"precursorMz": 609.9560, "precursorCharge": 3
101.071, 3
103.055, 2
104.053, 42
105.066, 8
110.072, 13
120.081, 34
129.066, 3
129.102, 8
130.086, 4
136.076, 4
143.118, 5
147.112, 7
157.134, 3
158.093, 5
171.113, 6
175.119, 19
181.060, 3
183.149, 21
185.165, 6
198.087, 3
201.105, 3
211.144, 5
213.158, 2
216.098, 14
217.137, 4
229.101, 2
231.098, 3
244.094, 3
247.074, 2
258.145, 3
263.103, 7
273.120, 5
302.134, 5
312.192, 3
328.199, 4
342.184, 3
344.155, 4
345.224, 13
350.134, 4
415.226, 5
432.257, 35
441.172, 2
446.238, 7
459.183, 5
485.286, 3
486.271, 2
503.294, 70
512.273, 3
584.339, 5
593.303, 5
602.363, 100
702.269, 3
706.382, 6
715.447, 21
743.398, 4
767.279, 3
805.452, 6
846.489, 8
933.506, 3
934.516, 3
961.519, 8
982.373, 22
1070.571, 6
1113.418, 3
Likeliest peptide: SQGADSSSFDMIVASGLR [0.99]
Monoisotopic mass: 1826.8469 Da
Bond coverage: 12 of 17
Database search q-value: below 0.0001
Protein: Uncharacterized peptidase YqhT (yqhT, P54518)
Order not fixed by the main ion series: S1-Q2, S6-F9, G16-L17
Annotated peaks: {"immonium Q": 101.071, "immonium M": 104.053, "immonium F": 120.081, "internal GA": 129.066, "internal VA-CO": 143.118, "y1-NH3": 158.093, "internal VA": 171.113, "y1": 175.119, "internal IV-CO": 185.165, "b2-H2O": 198.087, "internal IV": 213.158, "b2": 216.098, "internal GAD": 244.094, "internal DM": 247.074, "internal VAS": 258.145, "internal FD": 263.103, "b3": 273.120, "y3-NH3": 328.199, "b4": 344.155, "y3": 345.224, "internal SFD": 350.134, "y4-NH3": 415.226, "y4": 432.257, "b5-H2O": 441.172, "b5": 459.183, "y5-H2O": 485.286, "y5-NH3": 486.271, "y5": 503.294, "y6": 602.363, "b8-H2O": 702.269, "y7": 715.447, "y8": 846.489, "y9": 961.519, "b10": 982.373, "b11": 1113.418}

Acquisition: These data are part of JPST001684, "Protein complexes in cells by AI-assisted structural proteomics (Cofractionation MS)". Biological source: Bacillus subtilis subsp. subtilis str. 168. Digestion enzyme: trypsin. The data come from Q Exactive.